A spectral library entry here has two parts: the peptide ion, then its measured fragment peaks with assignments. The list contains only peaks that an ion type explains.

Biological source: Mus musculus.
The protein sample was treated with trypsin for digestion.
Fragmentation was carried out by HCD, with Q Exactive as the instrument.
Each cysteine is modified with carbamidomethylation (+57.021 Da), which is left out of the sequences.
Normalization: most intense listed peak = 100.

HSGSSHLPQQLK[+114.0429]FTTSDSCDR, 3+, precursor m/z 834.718
175.119; 21 <y1>
225.098; 31 <b2>
226.118; 9 <internal PQ>
353.668; 8 <b7 2+>
354.175; 19 <internal PQQ>
438.172; 4 <b5-H2O>
456.180; 6 <b5>
466.219; 12 <b9 2+>
467.260; 9 <internal LPQQ>
521.245; 8 <b10-H2O 2+>
530.251; 37 <b10 2+>
537.209; 28 <y4>
565.249; 4 <a6>
575.229; 9 <b6-H2O>
586.793; 21 <b11 2+>
593.242; 19 <b6>
652.233; 4 <y5>
678.331; 31 <a7>
688.315; 18 <b7-H2O>
699.355; 4 <b12-NH3 2+>
706.326; 89 <b7>
707.862; 33 <b12 2+>
709.400; 16 <internal PQQLK[+114.0429]>
739.262; 20 <y6>
777.352; 3 <y12-H2O 2+>
781.400; 15 <b13 2+>
828.714; 25 <precursor-H2O 3+>
831.913; 6 <b14 2+>
840.313; 36 <y7>
841.886; 3 <y13-NH3 2+>
856.464; 7 <internal PQQLK[+114.0429]F>
890.407; 13 <y14-NH3 2+>
898.914; 49 <y14 2+>
931.434; 13 <b9>
941.361; 59 <y8>
955.456; 7 <y15 2+>
1059.491; 11 <b10>
1088.432; 100 <y9>
1139.522; 7 <y19 2+>
1172.581; 14 <b11>
1183.038; 10 <y20 2+>
1330.566; 38 <y10>
1443.662; 16 <y11>
1571.691; 10 <y12>
1796.839; 18 <y14>
Est. probability: 99%